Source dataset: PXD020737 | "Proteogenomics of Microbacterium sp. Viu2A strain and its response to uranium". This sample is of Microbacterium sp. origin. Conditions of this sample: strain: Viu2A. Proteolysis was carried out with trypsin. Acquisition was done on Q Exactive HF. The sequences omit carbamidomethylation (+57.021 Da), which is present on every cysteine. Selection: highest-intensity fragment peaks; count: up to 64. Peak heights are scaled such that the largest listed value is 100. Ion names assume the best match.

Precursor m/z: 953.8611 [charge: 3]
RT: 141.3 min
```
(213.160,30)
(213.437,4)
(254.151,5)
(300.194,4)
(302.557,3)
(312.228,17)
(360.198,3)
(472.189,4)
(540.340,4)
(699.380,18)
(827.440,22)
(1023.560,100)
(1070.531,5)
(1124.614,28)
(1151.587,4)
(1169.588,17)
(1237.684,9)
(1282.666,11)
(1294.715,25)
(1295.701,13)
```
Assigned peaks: 360.20 y4+, 699.38 y7+, 827.44 y9+, 1023.56 y11+, 1124.61 y12+, 1237.68 y13+, 1294.72 y14+, 213.16 b2+, 312.23 b3+, 540.34 b5+, 1169.59 b11+, 1282.67 b12+, 1151.59 b11-H2O+, 254.15 int PVG, 472.19 int PQMD
Best match: IVVLDSPQMDALVALGITPVGAPEIGAGR - 90%
PTMs: none | Chemical formula: C127H215N33O39S | Error: +1.4 ppm | Intensity explained: 91% | Bond coverage: 12 of 28 | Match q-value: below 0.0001 | Precursor neutral mass: 2858.561 Da | Residues whose order the peaks leave open: I1-V2, L4-D5, S6-A11, V13-L15, P19-V20, G21-A22, P23-I25, G26-R29